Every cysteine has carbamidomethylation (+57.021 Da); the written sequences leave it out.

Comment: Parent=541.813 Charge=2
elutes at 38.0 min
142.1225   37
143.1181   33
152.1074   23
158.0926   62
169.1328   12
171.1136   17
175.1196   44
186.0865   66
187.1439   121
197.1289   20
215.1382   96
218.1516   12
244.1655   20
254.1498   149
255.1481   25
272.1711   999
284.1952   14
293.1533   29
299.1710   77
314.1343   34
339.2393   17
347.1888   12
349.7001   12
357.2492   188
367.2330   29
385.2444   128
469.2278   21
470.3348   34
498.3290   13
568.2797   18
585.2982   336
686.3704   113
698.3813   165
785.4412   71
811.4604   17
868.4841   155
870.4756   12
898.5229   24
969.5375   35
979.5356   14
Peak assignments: 175.1196 (y1+), 272.1711 (y2+), 585.2982 (y5+), 293.1533 (y5++), 698.3813 (y6+), 349.7001 (y6++), 868.4841 (y8+), 969.5375 (y9+), 215.1382 (b2+), 385.2444 (b4+), 498.3290 (b5+), 811.4604 (b8+), 158.0926 (y1-NH3+), 255.1481 (y2-NH3+), 568.2797 (y5-NH3+), 197.1289 (b2-H2O+), 254.1498 (b3-H2O+), 367.2330 (b4-H2O+), 187.1439 (a2+), 244.1655 (a3+), 357.2492 (a4+), 470.3348 (a5+), 143.1181 (int GI-CO), 171.1136 (int GI), 284.1952 (int GII), 314.1343 (int PTD)
Peptide: LTGIIPTDPR 99%
Chemical formula: C48H83N13O15
Calculated monoisotopic mass: 1081.6132 Da
Backbone bonds with an ion: 6 of 9
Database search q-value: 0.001
Protein: Propionyl CoA carboxylase beta subunit (lpg1827, Q5ZUH1)
Peptide ends: one end was not made by the enzyme

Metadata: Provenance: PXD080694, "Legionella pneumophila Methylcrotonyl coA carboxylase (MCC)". The study's record names Legionella pneumophila subsp. pneumophila and Legionella pneumophila subsp. pneumophila str. Philadelphia 1. The sample: strain: Philadelphia 1 (ATCC 33152); extract: StrepXT affinity purification, SDS-PAGE gel band. The enzyme used for digestion was trypsin. Analysis was carried out on Orbitrap Exploris 240.